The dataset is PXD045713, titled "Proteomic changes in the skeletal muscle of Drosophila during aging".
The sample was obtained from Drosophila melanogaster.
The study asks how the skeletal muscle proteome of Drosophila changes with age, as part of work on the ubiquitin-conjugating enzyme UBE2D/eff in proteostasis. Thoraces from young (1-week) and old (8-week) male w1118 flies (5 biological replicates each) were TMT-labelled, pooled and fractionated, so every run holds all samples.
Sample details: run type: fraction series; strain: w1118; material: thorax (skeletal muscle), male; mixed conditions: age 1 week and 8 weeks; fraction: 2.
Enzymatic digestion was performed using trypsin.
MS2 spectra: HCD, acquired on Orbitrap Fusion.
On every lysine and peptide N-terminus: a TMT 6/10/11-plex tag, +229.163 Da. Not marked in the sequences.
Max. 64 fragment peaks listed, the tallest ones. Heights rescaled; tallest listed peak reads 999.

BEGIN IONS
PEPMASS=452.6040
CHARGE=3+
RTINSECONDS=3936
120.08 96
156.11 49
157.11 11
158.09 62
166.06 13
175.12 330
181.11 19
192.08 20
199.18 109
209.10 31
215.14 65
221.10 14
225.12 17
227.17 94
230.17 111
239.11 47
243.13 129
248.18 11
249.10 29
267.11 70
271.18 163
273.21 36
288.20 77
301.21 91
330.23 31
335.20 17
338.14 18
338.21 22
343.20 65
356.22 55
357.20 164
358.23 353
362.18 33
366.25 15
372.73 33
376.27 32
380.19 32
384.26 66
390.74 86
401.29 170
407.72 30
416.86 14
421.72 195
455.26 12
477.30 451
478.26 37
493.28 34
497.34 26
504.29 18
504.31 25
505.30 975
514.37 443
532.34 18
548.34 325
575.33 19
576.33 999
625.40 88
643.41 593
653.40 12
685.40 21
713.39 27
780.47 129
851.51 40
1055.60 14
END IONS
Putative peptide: AGFAHELLIR
Confidence: firm, 99%
Modified residues: only the fixed ones
Formula: C60[13C]4H103N16[15N]O15
Error: -1.6 ppm
Share of listed intensity explained: 94%
Protein match: Protein real-time (retm, Q9VMD6)
Protein's organism: Drosophila melanogaster
Observed mass: 1354.790 Da
Peak assignments: 120.08: imm. F, 157.11: y1-H2O, 158.09: y1-NH3, 175.12: y1, 181.11: int AH-CO, 199.18: int LL-CO, 209.10: int AH, 215.14: int EL-CO, 225.12: int EL-H2O, 227.17: int LL, 230.17: whole tag, 239.11: int HE-CO, 243.13: int EL, 249.10: int HE-H2O, 267.11: int HE, 271.18: y2-NH3, 273.21: a1, 288.20: y2, 301.21: b1, 330.23: a2, 338.14: int AHE, 338.21: int ELL-H2O, 356.22: int ELL, 357.20: b5++, 358.23: b2, 362.18: int HEL-H2O, 380.19: int HEL, 384.26: y3-NH3, 390.74: y6++, 401.29: y3, 421.72: b6++, 477.30: a3, 478.26: b7++, 493.28: int HELL, 497.34: y4-NH3, 505.30: b3, 514.37: y4, 548.34: a4, 576.33: b4, 625.40: y5-H2O, 643.41: y5, 685.40: a5, 713.39: b5, 780.47: y6, 851.51: y7, 1055.60: y9